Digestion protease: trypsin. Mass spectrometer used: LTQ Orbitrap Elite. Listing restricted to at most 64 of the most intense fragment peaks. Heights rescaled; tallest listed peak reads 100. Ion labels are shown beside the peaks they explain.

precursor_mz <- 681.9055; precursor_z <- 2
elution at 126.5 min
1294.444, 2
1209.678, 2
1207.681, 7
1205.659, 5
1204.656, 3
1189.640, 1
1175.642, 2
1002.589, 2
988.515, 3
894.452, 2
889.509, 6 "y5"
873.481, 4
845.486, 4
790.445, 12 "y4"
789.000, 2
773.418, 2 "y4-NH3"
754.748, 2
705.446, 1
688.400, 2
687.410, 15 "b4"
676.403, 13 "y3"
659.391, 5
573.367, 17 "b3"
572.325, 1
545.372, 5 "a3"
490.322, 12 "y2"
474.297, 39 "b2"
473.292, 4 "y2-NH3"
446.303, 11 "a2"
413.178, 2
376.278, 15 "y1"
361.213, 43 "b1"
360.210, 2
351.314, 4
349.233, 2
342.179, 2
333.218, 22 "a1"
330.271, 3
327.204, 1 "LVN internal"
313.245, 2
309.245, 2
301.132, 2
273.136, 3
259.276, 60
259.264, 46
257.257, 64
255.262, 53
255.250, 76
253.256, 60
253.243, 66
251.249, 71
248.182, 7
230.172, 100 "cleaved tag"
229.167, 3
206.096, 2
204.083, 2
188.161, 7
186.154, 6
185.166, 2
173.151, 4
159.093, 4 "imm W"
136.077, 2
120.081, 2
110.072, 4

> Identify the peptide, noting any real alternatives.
{"(+229.16)-MLVNWNK(+229.16)": "99%"}